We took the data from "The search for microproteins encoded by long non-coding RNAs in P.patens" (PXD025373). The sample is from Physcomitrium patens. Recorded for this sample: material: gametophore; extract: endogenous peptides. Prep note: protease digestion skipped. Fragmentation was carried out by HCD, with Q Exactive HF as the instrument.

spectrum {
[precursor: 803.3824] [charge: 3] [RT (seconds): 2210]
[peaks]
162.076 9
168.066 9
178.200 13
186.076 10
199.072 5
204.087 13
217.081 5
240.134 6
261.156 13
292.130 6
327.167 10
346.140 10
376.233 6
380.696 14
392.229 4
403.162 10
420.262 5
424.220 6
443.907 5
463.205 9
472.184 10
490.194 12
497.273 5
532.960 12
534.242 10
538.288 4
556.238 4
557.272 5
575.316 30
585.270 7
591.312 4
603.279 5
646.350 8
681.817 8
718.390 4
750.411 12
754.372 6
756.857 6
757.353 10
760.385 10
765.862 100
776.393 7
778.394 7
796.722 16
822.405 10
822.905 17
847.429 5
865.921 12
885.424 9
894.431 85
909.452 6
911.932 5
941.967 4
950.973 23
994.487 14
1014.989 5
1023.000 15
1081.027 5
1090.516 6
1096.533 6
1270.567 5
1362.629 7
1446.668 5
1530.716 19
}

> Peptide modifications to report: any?
No reportable modification.

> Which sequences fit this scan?
ESFGSIGSLPAGSQDQAGQSKDNK
Assignment confidence: 0.99

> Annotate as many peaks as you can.
765.862 = y15++, 894.431 = y18++, 950.973 = y19++, 1530.716 = y15, 822.905 = y16++ iso1, 1023.000 = y21++, 994.487 = y20++, 261.156 = y2, 490.194 = b5-H2O, 865.921 = y17++, 822.405 = y16++, 346.140 = b3-H2O, 403.162 = b4-H2O, 757.353 = y15-NH3++, 885.424 = y18-H2O++, 681.817 = y13++, 1362.629 = y13, 776.393 = y7, 1096.533 = y22++, 1090.516 = y10, 756.857 = y15-H2O++, 292.130 = internal-SFG, 424.220 = y8++, 217.081 = b2, 603.279 = b6-H2O, 199.072 = b2-H2O, 847.429 = y8, 591.312 = y5, 941.967 = y19-H2O++, 556.238 = internal-PAGSQD

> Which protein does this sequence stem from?
Uncharacterized protein (LOC112291947, A0A2K1JH32), residues 221 to 244.

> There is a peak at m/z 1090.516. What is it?
The m/z 1090.516 peak is y10, meaning the last 10 residues (DQAGQSKDNK), charge 1+.

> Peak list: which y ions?
y2, y5, y7, y8, y10, y13, y15, y16, y17, y18, y19, y20, y21 and y22.